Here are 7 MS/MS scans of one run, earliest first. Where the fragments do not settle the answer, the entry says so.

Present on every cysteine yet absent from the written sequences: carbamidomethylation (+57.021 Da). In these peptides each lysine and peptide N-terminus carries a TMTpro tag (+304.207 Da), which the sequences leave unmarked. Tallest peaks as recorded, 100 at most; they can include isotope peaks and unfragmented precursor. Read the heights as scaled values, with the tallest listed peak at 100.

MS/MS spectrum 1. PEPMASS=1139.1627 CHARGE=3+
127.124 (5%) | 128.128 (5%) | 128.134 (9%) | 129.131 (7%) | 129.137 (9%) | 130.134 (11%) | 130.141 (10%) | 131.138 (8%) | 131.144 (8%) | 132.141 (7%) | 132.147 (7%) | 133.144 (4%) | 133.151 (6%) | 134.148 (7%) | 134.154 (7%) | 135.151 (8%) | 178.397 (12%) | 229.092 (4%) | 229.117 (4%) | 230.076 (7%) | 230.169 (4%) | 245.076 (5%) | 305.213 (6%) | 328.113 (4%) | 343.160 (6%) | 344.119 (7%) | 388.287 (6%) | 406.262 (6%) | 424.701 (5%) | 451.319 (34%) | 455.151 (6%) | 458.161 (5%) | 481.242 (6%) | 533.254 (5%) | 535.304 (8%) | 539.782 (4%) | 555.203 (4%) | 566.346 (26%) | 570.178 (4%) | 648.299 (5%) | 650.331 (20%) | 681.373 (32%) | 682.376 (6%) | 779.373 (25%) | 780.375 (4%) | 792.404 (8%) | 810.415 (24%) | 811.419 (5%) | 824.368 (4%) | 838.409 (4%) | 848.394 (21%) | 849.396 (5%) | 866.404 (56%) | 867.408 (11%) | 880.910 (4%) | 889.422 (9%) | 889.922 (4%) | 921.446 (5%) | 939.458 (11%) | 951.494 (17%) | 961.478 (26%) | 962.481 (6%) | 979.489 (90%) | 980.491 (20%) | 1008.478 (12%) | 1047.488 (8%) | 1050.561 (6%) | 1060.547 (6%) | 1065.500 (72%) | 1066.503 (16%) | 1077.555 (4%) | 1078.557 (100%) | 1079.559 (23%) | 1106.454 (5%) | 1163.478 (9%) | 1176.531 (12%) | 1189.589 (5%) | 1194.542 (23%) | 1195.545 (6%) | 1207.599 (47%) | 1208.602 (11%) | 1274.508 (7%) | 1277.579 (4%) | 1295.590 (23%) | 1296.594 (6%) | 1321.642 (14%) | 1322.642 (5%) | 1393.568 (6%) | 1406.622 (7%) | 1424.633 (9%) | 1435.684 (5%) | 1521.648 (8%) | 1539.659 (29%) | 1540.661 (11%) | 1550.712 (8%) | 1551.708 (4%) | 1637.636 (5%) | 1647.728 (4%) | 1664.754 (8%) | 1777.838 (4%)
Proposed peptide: TEDESLVENNDNIDETEGS[Phospho]EEDDK picked at isotope +1
Confidence: confident
Cleavages seen: 21 of 23; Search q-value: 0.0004
Peak identities: 1078.557 b7; 979.489 b6; 1065.500 y7-H3PO4; 866.404 b5; 1207.599 b8; 451.319 y1; 681.373 y3; 1539.659 y11-H3PO4; 961.478 b6-H2O; 566.346 y2; 779.373 b4; 810.415 y4; 1079.559 b7 13C; 1194.542 y8-H3PO4; 1295.590 y9-H3PO4; 848.394 b5-H2O; 650.331 b3; 980.491 b6 13C; 951.494 a6; 1066.503 y7-H3PO4 13C; 1321.642 b9; 1008.478 y6-H3PO4; 130.134 reporter; 867.408 b5 13C; 939.458 y5; 1208.602 b8 13C; 1540.661 y11-H3PO4 13C; 130.141 reporter; 128.134 reporter; 129.137 reporter; 1163.478 y7; 1424.633 y10-H3PO4; 135.151 reporter; 1664.754 b12; 535.304 b2; 131.144 reporter; 131.138 reporter; 1550.712 b11; 792.404 y4-H2O; 129.131 reporter; 344.119 int(NND); 230.076 int(ND); 134.148 reporter; 132.147 reporter; 132.141 reporter; 134.154 reporter; 1274.508 y8-H2O; 133.151 reporter; 1195.545 y8-H3PO4 13C; 1296.594 y9-H3PO4 13C; 962.481 b6-H2O 13C; 682.376 y3 13C; 406.262 b1; 305.213 whole tag; 1393.568 y9; 1060.547 b7-H2O; 1050.561 a7; 343.160 int(VEN); 533.254 y7-H3PO4²⁺; 1435.684 b10; 1322.642 b9 13C; 1637.636 y11; 127.124 reporter; 1106.454 y6; 1189.589 b8-H2O; 648.299 y9-H3PO4²⁺; 245.076 int(ED); 458.161 int(NNDN); 849.396 b5-H2O 13C; 811.419 y4 13C; 128.128 reporter; 921.446 y5-H2O; 780.375 b4 13C; 838.409 a5; 1551.708 b11 13C; 229.117 int(VE); 133.144 reporter; 1647.728 b12-NH3; 1777.838 b13; 229.092 int(NN)

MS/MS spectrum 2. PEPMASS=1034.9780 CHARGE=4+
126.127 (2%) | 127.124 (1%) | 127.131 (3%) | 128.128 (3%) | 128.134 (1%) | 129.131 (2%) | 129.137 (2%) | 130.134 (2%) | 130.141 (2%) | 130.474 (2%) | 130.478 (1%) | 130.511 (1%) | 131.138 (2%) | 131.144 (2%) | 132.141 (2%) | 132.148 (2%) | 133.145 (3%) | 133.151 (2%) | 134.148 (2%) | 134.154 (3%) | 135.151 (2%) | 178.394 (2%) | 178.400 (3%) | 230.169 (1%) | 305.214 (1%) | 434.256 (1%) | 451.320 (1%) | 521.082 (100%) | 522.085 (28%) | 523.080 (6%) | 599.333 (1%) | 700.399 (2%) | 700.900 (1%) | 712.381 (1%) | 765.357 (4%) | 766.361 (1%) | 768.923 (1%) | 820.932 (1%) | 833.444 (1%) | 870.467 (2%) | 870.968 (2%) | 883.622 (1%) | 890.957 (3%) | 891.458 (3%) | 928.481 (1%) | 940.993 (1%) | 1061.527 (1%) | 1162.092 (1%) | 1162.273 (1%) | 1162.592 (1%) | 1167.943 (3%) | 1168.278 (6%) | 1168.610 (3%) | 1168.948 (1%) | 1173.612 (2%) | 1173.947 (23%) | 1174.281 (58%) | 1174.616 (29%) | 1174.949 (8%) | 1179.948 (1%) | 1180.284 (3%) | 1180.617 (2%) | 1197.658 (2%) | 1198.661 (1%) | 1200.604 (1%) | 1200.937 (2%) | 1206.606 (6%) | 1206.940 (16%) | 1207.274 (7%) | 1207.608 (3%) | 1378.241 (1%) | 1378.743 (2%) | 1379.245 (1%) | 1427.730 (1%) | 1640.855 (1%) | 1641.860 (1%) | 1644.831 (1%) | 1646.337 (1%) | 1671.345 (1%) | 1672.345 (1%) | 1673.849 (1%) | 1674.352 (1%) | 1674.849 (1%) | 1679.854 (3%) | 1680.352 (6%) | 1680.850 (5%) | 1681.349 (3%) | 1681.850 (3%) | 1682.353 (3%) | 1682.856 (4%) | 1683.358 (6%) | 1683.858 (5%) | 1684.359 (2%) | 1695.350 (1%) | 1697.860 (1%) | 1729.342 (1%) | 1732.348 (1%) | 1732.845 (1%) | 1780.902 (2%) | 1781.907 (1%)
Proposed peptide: M[Oxidation]DIS[Phospho]EILESSSSDDEDGPAEENDEEKEK picked at isotope +1
Confidence: unlikely
Competing matches: M[Oxidation]DISEILES[Phospho]SSSDDEDGPAEENDEEKEK picked at isotope +1 - unlikely; M[Oxidation]DISEILESS[Phospho]SSDDEDGPAEENDEEKEK picked at isotope +1 - unlikely; M[Oxidation]DISEILESSSS[Phospho]DDEDGPAEENDEEKEK picked at isotope +1 - unlikely
The doubt is over which residue is modified.
Peak identities (top candidate): 127.131 reporter; 134.154 reporter; 128.128 reporter; 133.145 reporter; 132.148 reporter; 134.148 reporter; 131.144 reporter; 133.151 reporter; 130.141 reporter; 126.127 reporter; 129.131 reporter; 130.134 reporter; 129.137 reporter; 132.141 reporter; 135.151 reporter; 131.138 reporter; 870.467 y9-H2O²⁺; 870.968 y9-H2O²⁺ 13C; 128.134 reporter; 127.124 reporter; 451.320 y1; 305.214 whole tag

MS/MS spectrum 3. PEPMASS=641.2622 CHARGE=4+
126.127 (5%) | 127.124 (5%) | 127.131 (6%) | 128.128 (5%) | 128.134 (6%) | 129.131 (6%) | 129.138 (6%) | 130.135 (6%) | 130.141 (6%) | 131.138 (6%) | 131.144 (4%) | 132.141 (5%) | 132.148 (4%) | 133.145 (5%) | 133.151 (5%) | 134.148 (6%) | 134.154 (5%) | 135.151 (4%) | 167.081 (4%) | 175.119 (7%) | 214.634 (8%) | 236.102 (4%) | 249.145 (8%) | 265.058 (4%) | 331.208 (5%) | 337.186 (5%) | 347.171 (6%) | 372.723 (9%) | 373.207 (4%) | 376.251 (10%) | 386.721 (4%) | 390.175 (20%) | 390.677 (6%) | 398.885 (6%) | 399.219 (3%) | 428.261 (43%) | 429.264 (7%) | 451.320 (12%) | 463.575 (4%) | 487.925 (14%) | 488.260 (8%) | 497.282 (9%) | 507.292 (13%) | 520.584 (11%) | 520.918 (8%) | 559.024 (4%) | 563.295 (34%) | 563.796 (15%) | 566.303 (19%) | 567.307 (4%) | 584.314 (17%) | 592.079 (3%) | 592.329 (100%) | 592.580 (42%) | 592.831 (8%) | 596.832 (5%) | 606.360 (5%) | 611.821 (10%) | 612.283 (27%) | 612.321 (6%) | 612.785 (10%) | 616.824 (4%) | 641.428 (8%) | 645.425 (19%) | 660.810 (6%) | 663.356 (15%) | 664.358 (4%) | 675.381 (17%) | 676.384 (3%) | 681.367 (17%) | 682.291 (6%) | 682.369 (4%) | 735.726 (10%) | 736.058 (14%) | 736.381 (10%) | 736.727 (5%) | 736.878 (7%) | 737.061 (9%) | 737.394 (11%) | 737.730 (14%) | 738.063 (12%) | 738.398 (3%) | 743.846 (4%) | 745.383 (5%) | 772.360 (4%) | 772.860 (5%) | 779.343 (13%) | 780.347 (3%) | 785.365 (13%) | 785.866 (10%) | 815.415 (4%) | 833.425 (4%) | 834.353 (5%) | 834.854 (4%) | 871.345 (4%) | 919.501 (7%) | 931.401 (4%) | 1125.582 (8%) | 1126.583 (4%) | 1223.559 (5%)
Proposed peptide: AMVS[Phospho]PFHS[Phospho]PPST[Phospho]PSS[Phospho]PGVR
Confidence: likely
Competing matches: AMVS[Phospho]PFHS[Phospho]PPS[Phospho]TPSS[Phospho]PGVR - unlikely
The doubt is over which residue is modified.
Peak identities (top candidate): 428.261 y4; 612.283 b8-H3PO4²⁺; 390.175 y7²⁺; 681.367 y7-H3PO4; 675.381 b4-H3PO4; 584.314 y6-H3PO4; 507.292 b2; 779.343 y7; 612.785 b8-H3PO4²⁺ 13C; 376.251 b1; 497.282 y5-H3PO4; 249.145 y5-H3PO4²⁺; 214.634 y4²⁺; 919.501 b6-H3PO4; 175.119 y1; 429.264 y4 13C; 682.291 y6; 127.131 reporter; 130.135 reporter; 134.148 reporter; 129.138 reporter; 660.810 b9-H3PO4²⁺; 131.138 reporter; 390.677 y7²⁺ 13C; 129.131 reporter; 128.134 reporter; 130.141 reporter; 331.208 y3; 133.145 reporter; 133.151 reporter; 134.154 reporter; 606.360 b3; 132.141 reporter; 1223.559 b8-H3PO4; 126.127 reporter; 127.124 reporter; 128.128 reporter; 135.151 reporter; 132.148 reporter; 131.144 reporter; 682.369 y7-H3PO4 13C; 780.347 y7 13C; 676.384 b4-H3PO4 13C

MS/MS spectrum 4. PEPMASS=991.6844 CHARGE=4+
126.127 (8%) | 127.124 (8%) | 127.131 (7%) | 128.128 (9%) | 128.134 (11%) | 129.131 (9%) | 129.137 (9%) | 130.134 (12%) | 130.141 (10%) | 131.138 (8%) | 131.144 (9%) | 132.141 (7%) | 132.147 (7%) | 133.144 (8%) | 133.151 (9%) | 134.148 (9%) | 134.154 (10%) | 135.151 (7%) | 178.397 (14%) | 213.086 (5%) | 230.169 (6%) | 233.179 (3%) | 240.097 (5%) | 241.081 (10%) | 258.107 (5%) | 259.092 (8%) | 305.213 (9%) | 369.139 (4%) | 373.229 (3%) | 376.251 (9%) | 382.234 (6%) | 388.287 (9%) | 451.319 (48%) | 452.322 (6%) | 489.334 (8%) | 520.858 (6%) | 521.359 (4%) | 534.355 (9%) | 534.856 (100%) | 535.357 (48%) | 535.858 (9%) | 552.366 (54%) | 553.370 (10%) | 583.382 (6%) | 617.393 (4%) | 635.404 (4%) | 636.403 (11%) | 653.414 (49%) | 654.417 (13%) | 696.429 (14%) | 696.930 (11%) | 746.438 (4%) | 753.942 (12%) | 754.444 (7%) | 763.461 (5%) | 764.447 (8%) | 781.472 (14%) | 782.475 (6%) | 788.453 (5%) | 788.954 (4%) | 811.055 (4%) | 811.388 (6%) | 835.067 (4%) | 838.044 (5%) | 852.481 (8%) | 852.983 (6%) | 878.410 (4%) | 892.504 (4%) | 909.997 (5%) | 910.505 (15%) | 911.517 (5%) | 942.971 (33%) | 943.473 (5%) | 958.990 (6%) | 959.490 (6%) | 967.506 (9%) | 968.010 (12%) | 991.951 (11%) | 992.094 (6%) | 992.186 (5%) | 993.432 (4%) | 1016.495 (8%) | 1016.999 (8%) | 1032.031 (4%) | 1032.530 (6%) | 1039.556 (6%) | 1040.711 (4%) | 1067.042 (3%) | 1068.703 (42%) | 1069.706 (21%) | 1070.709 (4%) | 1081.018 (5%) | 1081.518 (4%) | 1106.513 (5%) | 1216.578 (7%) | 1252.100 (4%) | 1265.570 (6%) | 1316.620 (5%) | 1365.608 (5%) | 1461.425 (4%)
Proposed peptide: ALFKPPEDS[Phospho]QDDES[Phospho]DS[Phospho]DAEEEQTTK
Confidence: confident
Cleavages seen: 15 of 24; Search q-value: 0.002
Peak identities: 534.856 b4²⁺; 552.366 y2; 653.414 y3; 535.357 b4²⁺ 13C; 451.319 y1; 1068.703 b4; 1069.706 b4 13C; 781.472 y4; 696.429 b7²⁺; 654.417 y3 13C; 130.134 reporter; 968.010 b12-H3PO4²⁺ 13C; 753.942 b8²⁺; 696.930 b7²⁺ 13C; 636.403 b3; 128.134 reporter; 553.370 y2 13C; 241.081 int(EE-H2O); 130.141 reporter; 134.154 reporter; 133.151 reporter; 534.355 y2-H2O; 535.858 b4²⁺ 13C2; 376.251 b1; 129.137 reporter; 131.144 reporter; 129.131 reporter; 967.506 b12-H3PO4²⁺; 128.128 reporter; 134.148 reporter; 305.213 whole tag; 133.144 reporter; 1016.999 b12²⁺ 13C; 852.481 b10-H3PO4²⁺; 764.447 y4-NH3; 1016.495 b12²⁺; 489.334 b2; 259.092 int(EE); 126.127 reporter; 127.124 reporter; 131.138 reporter; 132.147 reporter; 127.131 reporter; 754.444 b8²⁺ 13C; 132.141 reporter; 135.151 reporter; 852.983 b10-H3PO4²⁺ 13C; 1039.556 y6; 1032.530 b13-H3PO4²⁺ 13C; 583.382 b5²⁺; 452.322 y1 13C; 782.475 y4 13C; 382.234 y4-H2O²⁺; 958.990 b11²⁺; 959.490 b11²⁺ 13C; 909.997 b11-H3PO4²⁺; 788.453 b9-H3PO4²⁺; 240.097 int(EQ-H2O); 1081.018 b13²⁺; 763.461 y4-H2O; 258.107 int(EQ); 788.954 b9-H3PO4²⁺ 13C; 1032.031 b13-H3PO4²⁺; 892.504 y5-H2O; 635.404 y3-H2O; 1040.711 a4; 1081.518 b13²⁺ 13C; 1070.709 b4 13C2

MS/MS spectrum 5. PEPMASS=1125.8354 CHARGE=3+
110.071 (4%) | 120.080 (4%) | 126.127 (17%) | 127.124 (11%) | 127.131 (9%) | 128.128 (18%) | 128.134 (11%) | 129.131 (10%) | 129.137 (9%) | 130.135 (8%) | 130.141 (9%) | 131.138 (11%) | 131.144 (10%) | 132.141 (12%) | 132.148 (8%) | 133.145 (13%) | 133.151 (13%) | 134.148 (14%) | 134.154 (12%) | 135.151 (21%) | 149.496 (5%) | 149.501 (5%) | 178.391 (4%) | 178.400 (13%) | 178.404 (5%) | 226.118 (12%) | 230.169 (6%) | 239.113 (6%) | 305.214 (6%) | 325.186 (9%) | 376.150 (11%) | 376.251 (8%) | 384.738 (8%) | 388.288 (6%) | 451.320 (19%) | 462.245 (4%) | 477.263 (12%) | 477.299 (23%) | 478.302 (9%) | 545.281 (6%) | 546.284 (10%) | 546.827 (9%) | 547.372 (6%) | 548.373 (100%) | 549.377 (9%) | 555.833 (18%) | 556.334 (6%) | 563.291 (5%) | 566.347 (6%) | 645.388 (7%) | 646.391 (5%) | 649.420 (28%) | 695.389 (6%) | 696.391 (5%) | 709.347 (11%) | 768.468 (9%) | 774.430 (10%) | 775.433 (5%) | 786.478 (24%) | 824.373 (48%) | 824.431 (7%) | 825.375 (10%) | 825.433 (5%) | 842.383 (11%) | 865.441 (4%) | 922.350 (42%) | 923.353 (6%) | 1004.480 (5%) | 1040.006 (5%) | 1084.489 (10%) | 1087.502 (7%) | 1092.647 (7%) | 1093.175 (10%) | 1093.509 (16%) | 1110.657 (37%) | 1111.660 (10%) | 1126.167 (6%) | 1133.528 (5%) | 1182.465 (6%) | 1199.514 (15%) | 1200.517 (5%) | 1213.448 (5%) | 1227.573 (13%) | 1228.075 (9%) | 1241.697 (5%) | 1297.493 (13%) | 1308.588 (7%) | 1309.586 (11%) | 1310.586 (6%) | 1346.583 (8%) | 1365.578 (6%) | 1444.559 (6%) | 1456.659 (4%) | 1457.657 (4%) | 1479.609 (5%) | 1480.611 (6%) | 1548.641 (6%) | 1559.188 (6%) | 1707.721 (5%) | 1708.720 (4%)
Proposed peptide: GDS[Phospho]YDPYDFSDTEEEMPQVHTPK
Confidence: confident
Cleavages seen: 12 of 22; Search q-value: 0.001
Peak identities: 548.373 y2; 824.373 b5-H3PO4; 922.350 b5; 1110.657 y7; 649.420 y3; 786.478 y4; 135.151 reporter; 451.320 y1; 128.128 reporter; 555.833 y7²⁺; 126.127 reporter; 1093.509 prec-H3PO4³⁺ 13C; 1199.514 b8-H3PO4; 134.148 reporter; 1227.573 y18²⁺; 1297.493 b8; 133.151 reporter; 133.145 reporter; 226.118 int(PQ); 132.141 reporter; 134.154 reporter; 477.263 b2; 127.124 reporter; 128.134 reporter; 131.138 reporter; 376.150 int(YDP); 709.347 b4-H3PO4; 131.144 reporter; 1093.175 prec-H3PO4³⁺; 129.131 reporter; 546.284 b3-H3PO4; 1084.489 b7-H3PO4; 1111.660 y7 13C; 825.375 b5-H3PO4 13C; 325.186 int(PQV); 549.377 y2 13C; 768.468 y4-H2O; 129.137 reporter; 127.131 reporter; 130.141 reporter; 1228.075 y18²⁺ 13C; 546.827 y7-H2O²⁺; 130.135 reporter; 1346.583 b9-H3PO4; 132.148 reporter; 384.738 y4-H2O²⁺; 1092.647 y7-H2O; 305.214 whole tag; 1444.559 b9; 1182.465 b7; 923.353 b5 13C; 239.113 int(HT); 556.334 y7²⁺ 13C; 1548.641 b11-H3PO4; 1365.578 b21-H3PO4²⁺; 1241.697 y8; 563.291 int(PQVHT); 1040.006 y15²⁺; 1200.517 b8-H3PO4 13C; 120.080 immonium F; 462.245 int(PQVH); 865.441 y12²⁺; 110.071 immonium H

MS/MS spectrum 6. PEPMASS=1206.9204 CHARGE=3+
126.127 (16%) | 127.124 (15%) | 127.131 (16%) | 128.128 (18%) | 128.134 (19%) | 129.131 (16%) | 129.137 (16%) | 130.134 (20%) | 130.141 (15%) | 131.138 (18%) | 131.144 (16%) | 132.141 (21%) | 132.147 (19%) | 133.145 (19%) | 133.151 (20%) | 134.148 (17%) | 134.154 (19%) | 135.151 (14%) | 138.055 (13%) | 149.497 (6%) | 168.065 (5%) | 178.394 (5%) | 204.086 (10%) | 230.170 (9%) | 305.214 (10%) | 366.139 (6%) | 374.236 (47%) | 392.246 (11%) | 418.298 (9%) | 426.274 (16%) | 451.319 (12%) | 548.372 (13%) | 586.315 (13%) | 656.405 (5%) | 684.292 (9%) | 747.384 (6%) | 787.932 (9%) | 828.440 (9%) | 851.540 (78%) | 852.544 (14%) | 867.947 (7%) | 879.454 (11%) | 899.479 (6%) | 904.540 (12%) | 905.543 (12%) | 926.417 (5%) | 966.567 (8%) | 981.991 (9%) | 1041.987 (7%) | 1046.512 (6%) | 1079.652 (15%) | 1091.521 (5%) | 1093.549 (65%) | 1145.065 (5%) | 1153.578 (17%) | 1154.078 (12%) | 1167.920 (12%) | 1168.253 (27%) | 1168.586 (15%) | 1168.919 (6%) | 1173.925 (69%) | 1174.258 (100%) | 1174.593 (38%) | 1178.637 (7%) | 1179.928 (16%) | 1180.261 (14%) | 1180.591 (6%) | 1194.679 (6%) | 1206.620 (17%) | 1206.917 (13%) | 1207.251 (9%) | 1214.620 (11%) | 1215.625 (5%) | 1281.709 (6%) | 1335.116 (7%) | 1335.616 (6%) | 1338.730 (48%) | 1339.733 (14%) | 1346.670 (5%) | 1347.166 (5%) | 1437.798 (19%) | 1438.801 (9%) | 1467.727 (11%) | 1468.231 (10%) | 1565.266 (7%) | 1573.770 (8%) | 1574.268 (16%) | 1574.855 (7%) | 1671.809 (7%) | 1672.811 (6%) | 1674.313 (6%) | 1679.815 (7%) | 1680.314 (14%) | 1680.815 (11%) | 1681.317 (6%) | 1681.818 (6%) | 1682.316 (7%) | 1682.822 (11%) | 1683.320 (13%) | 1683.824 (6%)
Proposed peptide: S[Phospho]PDLEASLDTLENNCHVGSDIDFRPK picked at isotope +1
Confidence: confident
Cleavages seen: 17 of 25; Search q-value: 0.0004
Peak identities: 1174.258 prec-H3PO4³⁺ 13C; 851.540 y4; 1173.925 prec-H3PO4³⁺; 1338.730 y9; 1174.593 prec-H3PO4³⁺ 13C2; 132.141 reporter; 133.151 reporter; 130.134 reporter; 133.145 reporter; 128.134 reporter; 132.147 reporter; 134.154 reporter; 1437.798 y10; 128.128 reporter; 131.138 reporter; 134.148 reporter; 1153.578 y17²⁺; 1574.268 y25²⁺ 13C; 129.131 reporter; 129.137 reporter; 131.144 reporter; 426.274 y4²⁺; 127.131 reporter; 126.127 reporter; 130.141 reporter; 127.124 reporter; 1079.652 y6; 135.151 reporter; 1339.733 y9 13C; 852.544 y4 13C; 548.372 y2; 586.315 b3-H3PO4; 451.319 y1; 1154.078 y17²⁺ 13C; 1214.620 b9-H3PO4; 1467.727 y23²⁺; 1468.231 y23²⁺ 13C; 305.214 whole tag; 787.932 y11²⁺; 828.440 b5-H3PO4; 684.292 b3; 1438.801 y10 13C; 981.991 y14²⁺; 1573.770 y25²⁺; 966.567 y5; 1041.987 b16-H3PO4²⁺; 1574.855 y11; 867.947 y12²⁺; 1335.116 b22-H3PO4²⁺; 1335.616 b22-H3PO4²⁺ 13C; 1194.679 y7; 1281.709 y8; 899.479 b6-H3PO4; 1046.512 y15²⁺; 1346.670 y21²⁺; 926.417 b5; 1347.166 y21²⁺ 13C; 1091.521 b17-H3PO4²⁺; 1145.065 y17-NH3²⁺; 1215.625 b9-H3PO4 13C

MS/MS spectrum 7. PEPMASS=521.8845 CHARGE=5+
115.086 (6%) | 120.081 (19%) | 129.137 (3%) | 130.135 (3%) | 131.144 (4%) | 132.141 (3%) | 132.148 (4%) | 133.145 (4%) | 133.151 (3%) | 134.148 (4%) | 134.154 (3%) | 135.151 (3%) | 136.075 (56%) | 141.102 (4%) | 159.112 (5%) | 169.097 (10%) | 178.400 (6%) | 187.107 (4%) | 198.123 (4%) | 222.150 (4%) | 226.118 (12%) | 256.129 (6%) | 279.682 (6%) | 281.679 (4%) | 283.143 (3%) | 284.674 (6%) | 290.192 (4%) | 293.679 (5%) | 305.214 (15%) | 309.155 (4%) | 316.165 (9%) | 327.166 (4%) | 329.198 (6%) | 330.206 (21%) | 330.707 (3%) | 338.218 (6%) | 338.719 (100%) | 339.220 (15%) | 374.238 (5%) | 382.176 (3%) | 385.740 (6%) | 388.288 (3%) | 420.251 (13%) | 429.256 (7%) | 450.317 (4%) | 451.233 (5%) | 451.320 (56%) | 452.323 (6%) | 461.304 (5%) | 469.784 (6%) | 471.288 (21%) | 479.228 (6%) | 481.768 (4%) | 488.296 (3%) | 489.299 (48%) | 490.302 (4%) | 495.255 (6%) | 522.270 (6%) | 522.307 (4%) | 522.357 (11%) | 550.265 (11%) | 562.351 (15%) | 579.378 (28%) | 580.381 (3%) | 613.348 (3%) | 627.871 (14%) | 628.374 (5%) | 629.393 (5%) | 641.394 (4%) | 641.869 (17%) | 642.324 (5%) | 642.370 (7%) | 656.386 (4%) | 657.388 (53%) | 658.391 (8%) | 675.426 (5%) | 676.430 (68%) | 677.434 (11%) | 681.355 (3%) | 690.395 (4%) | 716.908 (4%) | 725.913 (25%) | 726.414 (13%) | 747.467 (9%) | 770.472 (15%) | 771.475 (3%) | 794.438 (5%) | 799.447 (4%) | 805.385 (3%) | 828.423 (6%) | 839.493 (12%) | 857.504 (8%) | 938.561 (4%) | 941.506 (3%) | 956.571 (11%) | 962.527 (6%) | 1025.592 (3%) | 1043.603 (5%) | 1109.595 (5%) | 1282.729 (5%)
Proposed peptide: PSPAISVSVS[Phospho]APAFYAPQK
Confidence: probable
Competing matches: PSPAISVS[Phospho]VSAPAFYAPQK - unlikely
The doubt is over which residue is modified.
Cleavages seen: 11 of 18; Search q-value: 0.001
Peak identities (top candidate): 338.719 y3²⁺; 676.430 y3; 451.320 y1; 136.075 immonium Y; 657.388 b4; 489.299 b2; 579.378 y2; 471.288 b2-H2O; 330.206 y3-NH3²⁺; 120.081 immonium F; 339.220 y3²⁺ 13C; 305.214 whole tag; 770.472 b5; 562.351 y2-NH3; 839.493 b6-H2O; 226.118 int(PQ); 677.434 y3 13C; 956.571 b7; 550.265 int(PAFYA); 169.097 int(PA); 316.165 int(PAF); 747.467 y4; 658.391 b4 13C; 857.504 b6; 256.129 int(SPA); 479.228 int(PAFY); 452.323 y1 13C; 374.238 y4²⁺; 159.112 int(SV-CO); 629.393 a4; 1043.603 b8; 461.304 a2; 1282.729 b11-H3PO4; 490.302 b2 13C; 198.123 int(PQ-CO); 131.144 reporter; 281.679 y2-NH3²⁺; 132.148 reporter; 141.102 int(PA-CO); 290.192 y2²⁺; 938.561 b7-H2O; 133.145 reporter; 134.148 reporter; 187.107 int(SV); 382.176 int(AFY); 133.151 reporter; 330.707 y3-NH3²⁺ 13C; 135.151 reporter; 129.137 reporter; 1025.592 b8-H2O; 130.135 reporter; 613.348 y8²⁺; 132.141 reporter; 134.154 reporter; 771.475 b5 13C; 580.381 y2 13C

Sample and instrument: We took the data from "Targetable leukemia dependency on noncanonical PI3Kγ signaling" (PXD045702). The sample under study is from Homo sapiens. Recorded for this sample: extract: phosphopeptide enrichment (Fe-NTA). For digestion, trypsin was used. The spectra come from Orbitrap Fusion Lumos, and fragmentation was by HCD.